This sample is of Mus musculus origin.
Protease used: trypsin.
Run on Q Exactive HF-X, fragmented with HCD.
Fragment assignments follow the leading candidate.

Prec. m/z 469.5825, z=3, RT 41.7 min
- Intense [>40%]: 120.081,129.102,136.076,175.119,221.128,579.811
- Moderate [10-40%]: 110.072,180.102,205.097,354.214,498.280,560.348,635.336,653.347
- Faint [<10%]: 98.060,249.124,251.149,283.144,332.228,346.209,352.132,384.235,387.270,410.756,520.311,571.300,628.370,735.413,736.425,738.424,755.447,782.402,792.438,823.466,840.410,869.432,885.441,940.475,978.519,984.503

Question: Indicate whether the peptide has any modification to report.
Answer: No, none to report.

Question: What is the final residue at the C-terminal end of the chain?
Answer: The residue is arginine (R).

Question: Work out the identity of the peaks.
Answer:
175.119,y1 +R
387.270,y3 +LV
498.280,y7++
579.811,y8++ +Y
653.347,y9++ +F
249.124,b2 +TF
978.519,y7-NH3
571.300,y8-NH3++
221.128,a2
251.149,internal HL
110.072,Imm-H
120.081,Imm-F
136.076,Imm-Y

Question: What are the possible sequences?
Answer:
1. TFYWREHLVR	99%
Apparently also in the isolation window: LM[Oxidation]GFASFDSTKGK, 3+, precursor 468.90. Ions: y3 332.228, y5 520.311, y6 635.336, y7 782.402, y8 869.432, y9 940.475